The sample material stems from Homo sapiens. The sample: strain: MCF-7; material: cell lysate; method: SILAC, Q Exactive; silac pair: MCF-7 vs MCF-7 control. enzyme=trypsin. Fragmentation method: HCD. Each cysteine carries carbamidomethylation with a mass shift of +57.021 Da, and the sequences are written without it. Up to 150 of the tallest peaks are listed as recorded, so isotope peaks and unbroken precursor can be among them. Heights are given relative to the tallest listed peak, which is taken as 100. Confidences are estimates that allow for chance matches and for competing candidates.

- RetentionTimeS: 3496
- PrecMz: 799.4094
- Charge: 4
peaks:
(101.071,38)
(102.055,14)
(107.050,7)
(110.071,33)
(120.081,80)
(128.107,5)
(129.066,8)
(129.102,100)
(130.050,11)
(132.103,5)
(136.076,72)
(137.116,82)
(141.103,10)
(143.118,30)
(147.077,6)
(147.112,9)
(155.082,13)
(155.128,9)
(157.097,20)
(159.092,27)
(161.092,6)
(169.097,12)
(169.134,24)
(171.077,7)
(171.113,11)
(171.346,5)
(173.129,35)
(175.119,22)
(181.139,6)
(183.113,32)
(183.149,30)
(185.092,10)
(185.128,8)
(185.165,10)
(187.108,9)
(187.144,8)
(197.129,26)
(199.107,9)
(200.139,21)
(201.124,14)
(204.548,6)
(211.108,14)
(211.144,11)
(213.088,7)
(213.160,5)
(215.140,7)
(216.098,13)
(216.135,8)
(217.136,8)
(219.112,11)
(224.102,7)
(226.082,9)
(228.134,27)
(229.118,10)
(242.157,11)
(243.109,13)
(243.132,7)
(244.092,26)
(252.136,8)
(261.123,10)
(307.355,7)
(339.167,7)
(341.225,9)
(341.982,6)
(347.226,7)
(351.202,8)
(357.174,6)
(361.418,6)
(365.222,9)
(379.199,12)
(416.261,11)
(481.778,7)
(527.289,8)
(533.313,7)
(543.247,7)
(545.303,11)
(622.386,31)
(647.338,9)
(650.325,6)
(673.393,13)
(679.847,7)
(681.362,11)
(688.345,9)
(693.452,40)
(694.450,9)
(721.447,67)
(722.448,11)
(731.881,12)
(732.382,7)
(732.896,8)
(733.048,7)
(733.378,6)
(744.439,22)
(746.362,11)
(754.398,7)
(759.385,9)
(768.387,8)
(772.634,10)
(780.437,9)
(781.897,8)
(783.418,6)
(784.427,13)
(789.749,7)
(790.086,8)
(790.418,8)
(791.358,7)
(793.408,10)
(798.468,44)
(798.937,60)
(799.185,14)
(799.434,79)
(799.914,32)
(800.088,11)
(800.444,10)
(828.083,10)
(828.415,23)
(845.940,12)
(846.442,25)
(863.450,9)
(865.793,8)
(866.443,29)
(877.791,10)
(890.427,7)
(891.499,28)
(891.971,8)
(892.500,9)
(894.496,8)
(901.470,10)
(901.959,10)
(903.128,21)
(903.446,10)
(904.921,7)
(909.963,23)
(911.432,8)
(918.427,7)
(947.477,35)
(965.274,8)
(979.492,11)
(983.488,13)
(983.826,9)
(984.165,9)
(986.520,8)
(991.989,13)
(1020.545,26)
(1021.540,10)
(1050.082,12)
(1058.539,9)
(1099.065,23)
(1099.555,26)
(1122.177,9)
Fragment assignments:
mz,ion
175.119,y1
416.261,y3
545.303,y4
673.393,y5
744.439,y6
891.499,y7
1020.545,y8
681.362,y11(2+)
731.881,y12(2+)
845.940,y14(2+)
909.963,y15(2+)
1099.065,y18(2+)
733.048,y18(3+)
789.749,y20(3+)
828.083,y21(3+)
865.793,y22(3+)
228.134,b2
688.345,b12(2+)
866.443,b15(2+)
527.289,y4-H2O
901.470,y15-NH3(2+)
211.108,b2-NH3
339.167,b3-NH3
979.492,b9-H2O
200.139,a2
357.174,int(DQL)
379.199,int(SKY)
101.071,immonium Q
102.055,immonium E
120.081,immonium F
136.076,immonium Y
732.382,y12(2+)+i
733.378,y18(3+)+i
790.086,y20(3+)+i
790.418,y20(3+)+2i
828.415,y21(3+)+i
846.442,y14(2+)+i
892.500,y7+i
1021.540,y8+i
Leading candidate: LNQDQLDAVSKYQEVTNNLEFAKELQR as its M+1 isotope, 0.90
Monoisotopic mass: 3192.6051 Da | Bonds covered: 16 of 26 | Source protein: Caprin-1 (CAPRIN1, Q14444) | Species: Homo sapiens